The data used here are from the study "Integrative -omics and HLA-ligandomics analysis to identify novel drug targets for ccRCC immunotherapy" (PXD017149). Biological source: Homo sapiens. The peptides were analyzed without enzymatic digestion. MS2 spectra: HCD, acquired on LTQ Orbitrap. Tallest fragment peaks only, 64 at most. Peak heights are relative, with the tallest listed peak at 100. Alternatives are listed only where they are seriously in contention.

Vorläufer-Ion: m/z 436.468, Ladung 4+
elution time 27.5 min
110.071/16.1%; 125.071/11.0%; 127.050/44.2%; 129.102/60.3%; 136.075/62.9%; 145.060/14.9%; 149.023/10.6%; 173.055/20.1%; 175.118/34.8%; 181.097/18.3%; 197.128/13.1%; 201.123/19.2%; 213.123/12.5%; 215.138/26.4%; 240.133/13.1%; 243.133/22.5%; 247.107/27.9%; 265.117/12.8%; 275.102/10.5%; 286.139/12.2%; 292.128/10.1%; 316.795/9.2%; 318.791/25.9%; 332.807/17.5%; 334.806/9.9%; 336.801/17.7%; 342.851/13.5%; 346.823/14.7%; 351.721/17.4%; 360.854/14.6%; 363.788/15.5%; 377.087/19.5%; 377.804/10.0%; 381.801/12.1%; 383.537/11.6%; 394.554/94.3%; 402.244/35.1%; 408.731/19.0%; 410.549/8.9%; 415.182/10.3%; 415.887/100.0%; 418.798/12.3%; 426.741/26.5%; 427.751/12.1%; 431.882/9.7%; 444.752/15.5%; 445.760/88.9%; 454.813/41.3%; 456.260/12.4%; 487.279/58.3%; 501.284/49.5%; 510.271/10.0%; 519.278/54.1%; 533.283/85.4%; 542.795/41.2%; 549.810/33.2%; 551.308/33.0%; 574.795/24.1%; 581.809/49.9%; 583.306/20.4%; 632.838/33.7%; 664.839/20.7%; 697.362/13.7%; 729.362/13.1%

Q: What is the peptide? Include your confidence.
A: GDLEYQM(ox)STTARAKR
Match confidence: firm, 99%

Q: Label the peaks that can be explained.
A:
136.08 Y immonium
145.06 a2
173.06 b2
175.12 y1
286.14 b3
351.72 y6 2+
402.24 y7 2+
415.18 b4
445.76 y8 2+
487.28 y9-CH4SO 2+
510.27 y9-H2O 2+
519.28 y9 2+
551.31 y10-CH4SO 2+
574.80 y10-NH3 2+
583.31 y10 2+
632.84 y11-CH4SO 2+
664.84 y11 2+
697.36 y12-CH4SO 2+
729.36 y12 2+

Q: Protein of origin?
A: Junction plakoglobin (JUP, P14923), residues 70 to 84.

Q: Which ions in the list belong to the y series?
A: y1, y6, y7, y8, y9, y10, y11 and y12.

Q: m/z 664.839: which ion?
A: Peak m/z 664.839 -> y11 2+: the last 11 residues (YQMSTTARAKR), charge 2+.